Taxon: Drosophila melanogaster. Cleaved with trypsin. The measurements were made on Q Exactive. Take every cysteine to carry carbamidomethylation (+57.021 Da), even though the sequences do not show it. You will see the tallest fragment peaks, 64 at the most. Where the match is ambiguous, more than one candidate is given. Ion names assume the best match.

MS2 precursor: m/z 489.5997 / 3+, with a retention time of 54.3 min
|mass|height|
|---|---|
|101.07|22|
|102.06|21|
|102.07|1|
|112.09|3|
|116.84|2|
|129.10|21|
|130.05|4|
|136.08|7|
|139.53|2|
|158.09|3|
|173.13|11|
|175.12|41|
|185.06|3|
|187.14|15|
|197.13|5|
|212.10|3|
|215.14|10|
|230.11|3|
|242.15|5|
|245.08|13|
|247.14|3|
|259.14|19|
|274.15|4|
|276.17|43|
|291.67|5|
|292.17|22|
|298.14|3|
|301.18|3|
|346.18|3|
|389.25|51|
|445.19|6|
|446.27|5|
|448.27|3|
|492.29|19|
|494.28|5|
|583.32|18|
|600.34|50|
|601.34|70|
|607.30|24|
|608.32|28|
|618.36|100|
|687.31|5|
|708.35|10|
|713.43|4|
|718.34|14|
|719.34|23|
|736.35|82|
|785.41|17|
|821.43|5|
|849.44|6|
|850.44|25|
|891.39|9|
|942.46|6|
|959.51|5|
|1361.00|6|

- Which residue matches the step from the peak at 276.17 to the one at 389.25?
  That is a gap of 113.08, so it matches leucine or isoleucine (L/I) (residue mass 113.08).

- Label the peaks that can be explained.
  102.06 [immonium E], 112.09 [immonium R-NH3], 136.08 [immonium Y], 158.09 [y1-NH3], 175.12 [y1], 187.14 [int. TI-CO], 197.13 [int. TI-H2O], 212.10 [int. QT-H2O], 215.14 [int. TI], 230.11 [int. QT], 242.15 [int. LQ], 245.08 [int. DE], 259.14 [y2-NH3], 274.15 [b2-H2O], 276.17 [y2], 292.17 [b2], 389.25 [y3], 445.19 [int. TVDE], 600.34 [y5-H2O], 601.34 [y5-NH3], 607.30 [b5], 618.36 [y5], 708.35 [a6], 713.43 [y6-H2O], 718.34 [b6-H2O], 736.35 [b6], 849.44 [b7]

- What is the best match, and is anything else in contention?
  {"KYTVDELQTITR": "99%"}

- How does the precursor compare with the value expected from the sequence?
  Computed m/z 489.5998, giving -0.3 ppm error.

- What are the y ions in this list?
  y1, y2, y3 and y5.

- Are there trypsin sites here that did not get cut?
  1 altogether: after K1.